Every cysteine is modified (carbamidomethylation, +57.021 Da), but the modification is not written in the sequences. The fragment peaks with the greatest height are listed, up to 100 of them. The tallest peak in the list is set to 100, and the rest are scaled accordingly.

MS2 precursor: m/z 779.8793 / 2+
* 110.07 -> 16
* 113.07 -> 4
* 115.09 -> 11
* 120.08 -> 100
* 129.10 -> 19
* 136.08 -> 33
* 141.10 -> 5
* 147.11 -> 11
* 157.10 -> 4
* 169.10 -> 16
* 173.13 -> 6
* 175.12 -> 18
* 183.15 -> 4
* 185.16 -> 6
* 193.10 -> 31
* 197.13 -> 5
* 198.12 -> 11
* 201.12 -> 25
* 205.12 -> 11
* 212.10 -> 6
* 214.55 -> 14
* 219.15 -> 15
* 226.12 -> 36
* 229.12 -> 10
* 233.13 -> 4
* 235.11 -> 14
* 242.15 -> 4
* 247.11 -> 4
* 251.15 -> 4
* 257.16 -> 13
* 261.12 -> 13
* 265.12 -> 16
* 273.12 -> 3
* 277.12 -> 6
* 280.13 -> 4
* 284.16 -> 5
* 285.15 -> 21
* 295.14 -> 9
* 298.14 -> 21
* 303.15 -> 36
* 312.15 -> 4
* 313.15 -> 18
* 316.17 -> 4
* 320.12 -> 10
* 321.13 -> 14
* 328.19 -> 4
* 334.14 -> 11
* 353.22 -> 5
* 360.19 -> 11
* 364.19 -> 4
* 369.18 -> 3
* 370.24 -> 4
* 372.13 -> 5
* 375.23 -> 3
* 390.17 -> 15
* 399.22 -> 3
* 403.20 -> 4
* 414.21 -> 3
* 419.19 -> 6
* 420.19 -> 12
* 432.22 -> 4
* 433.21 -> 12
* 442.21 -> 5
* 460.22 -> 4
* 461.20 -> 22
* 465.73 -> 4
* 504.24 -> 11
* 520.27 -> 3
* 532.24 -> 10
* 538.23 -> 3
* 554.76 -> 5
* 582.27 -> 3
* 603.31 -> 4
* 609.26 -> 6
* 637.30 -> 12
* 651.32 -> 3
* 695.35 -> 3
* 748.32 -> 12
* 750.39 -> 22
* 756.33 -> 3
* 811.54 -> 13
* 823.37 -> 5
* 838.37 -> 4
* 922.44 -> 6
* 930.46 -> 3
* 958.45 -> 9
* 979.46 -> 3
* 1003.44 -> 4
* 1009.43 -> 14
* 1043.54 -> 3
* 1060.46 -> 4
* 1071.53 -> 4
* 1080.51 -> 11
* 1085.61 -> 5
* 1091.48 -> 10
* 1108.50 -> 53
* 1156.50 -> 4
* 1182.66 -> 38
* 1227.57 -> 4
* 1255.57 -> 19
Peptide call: VGNTQHLGDGEFVVS - 99%
Modified residues: none; Theoretical neutral mass: 1557.7423 Da; Cleavages seen: 8 of 14; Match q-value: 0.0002; Protein match: Broad-specificity phosphatase YOR283W (YOR283W, Q12040); Location: 211-225; Order taken from the database: V1-G2, N3-H6, G8-D9, V14-S15
Fragment assignments:
  205.12 y2
  157.10 b2
  637.30 b6
  750.39 b7
  922.44 b9
  979.46 b10
  1108.50 b11
  554.76 b11(2+)
  1255.57 b12
  1091.48 b11-NH3
  129.10 a2
  1080.51 a11
  1227.57 a12
  273.12 GNT internal
  334.14 GEF internal
  433.21 GEFV internal
  110.07 imm H
  120.08 imm F

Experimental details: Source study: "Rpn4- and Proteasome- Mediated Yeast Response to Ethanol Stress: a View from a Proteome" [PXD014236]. Species of origin: Saccharomyces cerevisiae. Experimental condition: medium: YPD. Digestion: trypsin. The experiment used Q Exactive HF as its mass spectrometer.